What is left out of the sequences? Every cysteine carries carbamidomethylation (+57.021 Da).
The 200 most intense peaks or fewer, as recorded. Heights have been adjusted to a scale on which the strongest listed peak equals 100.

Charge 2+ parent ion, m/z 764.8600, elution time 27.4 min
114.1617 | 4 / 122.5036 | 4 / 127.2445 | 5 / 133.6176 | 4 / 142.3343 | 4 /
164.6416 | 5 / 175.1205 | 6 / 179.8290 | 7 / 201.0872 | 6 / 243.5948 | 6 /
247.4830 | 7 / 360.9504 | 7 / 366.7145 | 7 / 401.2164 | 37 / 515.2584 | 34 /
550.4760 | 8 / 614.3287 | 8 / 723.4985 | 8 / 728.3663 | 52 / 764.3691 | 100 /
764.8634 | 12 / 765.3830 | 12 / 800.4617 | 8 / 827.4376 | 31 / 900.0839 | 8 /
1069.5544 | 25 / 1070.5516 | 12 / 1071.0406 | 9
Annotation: 175.1205 = y1 | 401.2164 = y3 | 515.2584 = y4 | 614.3287 = y5 | 728.3663 = y6 | 827.4376 = y7 | 1069.5544 = y9 | 201.0872 = b2 | 764.8634 = p++ | 1070.5516 = y9 13C
Matches:
  EAMQNQVNVNPER (firm)
PTMs: none
Elemental formula: C61H101N21O23S
Theoretical neutral mass: 1527.7100 Da
Precursor mass error: -3.0 ppm
Intensity explained: 51%
Cleavages seen: 8 of 12
Protein: GA-binding protein subunit beta-2 (GABPB2, Q8TAK5)
Protein positions: 158-170
Species: Homo sapiens
Neutral mass: 1527.705 Da
Order not fixed by the main ion series: E1-A2, M3-Q4, N5-Q6, P11-E12

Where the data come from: Taxonomy: Homo sapiens. Precursors were fragmented using HCD.